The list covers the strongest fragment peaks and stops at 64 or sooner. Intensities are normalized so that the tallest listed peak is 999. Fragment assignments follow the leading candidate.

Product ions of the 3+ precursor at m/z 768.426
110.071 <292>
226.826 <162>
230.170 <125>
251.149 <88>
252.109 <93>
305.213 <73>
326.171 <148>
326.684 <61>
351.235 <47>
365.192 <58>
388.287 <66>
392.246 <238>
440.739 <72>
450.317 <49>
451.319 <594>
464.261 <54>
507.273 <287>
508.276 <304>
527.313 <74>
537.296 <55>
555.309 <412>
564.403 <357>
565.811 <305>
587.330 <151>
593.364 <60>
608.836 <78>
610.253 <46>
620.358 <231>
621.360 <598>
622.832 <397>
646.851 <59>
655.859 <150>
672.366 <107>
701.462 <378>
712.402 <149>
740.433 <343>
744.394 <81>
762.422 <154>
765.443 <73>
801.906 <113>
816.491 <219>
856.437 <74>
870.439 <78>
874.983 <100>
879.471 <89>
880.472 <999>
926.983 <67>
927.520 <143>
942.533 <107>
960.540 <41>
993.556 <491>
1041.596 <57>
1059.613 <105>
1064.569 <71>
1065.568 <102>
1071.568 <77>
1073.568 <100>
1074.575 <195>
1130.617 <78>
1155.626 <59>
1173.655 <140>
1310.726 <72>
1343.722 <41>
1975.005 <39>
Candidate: unknown
Observed mass: 2302.256 Da

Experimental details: Proteolysis was carried out with trypsin. Instrument used: Orbitrap Fusion Lumos.